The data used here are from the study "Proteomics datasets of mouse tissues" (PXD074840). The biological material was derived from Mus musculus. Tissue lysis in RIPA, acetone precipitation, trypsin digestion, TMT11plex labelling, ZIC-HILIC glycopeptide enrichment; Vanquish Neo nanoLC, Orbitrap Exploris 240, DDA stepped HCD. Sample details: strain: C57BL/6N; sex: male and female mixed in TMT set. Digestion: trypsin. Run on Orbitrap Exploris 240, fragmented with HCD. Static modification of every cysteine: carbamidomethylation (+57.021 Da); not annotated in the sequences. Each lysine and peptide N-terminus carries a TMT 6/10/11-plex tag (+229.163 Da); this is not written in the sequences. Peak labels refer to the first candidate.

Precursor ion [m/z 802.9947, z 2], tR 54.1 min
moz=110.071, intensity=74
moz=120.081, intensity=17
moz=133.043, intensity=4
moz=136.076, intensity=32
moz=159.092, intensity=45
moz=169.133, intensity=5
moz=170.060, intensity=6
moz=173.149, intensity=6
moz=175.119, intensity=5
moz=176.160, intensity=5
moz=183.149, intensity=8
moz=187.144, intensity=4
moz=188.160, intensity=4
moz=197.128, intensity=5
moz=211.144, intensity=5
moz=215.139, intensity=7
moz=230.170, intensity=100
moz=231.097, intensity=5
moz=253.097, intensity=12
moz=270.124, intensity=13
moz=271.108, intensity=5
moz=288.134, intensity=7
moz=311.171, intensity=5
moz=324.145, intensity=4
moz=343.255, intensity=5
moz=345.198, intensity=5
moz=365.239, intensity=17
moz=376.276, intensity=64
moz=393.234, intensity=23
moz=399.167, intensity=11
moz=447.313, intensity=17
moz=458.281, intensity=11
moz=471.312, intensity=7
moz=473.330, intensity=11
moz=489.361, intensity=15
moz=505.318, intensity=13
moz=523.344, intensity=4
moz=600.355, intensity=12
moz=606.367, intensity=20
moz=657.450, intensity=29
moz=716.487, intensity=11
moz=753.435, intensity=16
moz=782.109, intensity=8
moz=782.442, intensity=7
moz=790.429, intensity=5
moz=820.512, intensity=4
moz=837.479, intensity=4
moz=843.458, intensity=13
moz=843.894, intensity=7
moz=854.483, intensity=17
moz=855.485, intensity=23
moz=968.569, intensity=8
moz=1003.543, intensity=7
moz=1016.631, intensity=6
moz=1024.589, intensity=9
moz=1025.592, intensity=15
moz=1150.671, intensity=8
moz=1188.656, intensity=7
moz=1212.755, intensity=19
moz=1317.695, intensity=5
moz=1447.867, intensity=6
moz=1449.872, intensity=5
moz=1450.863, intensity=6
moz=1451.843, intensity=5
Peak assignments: 376.28 (y1), 489.36 (y2), 716.49 (y4), 1016.63 (y7), 1212.76 (y9), 393.23 (b1), 790.43 (b5), 1003.54 (b7), 365.24 (a1), 311.17 (int(PVN)), 136.08 (imm. Y), 230.17 (cleaved tag)
Peptide candidates: {"YPVNSVNILK": "very strong"}
Formula: C69[13C]8H127N15[15N]2O19
Bonds covered: 7 of 9
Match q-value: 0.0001
Source protein: T-complex protein 1 subunit alpha (Tcp1, P11983)
Order not shown by the fragments: P2-V3, N4-S5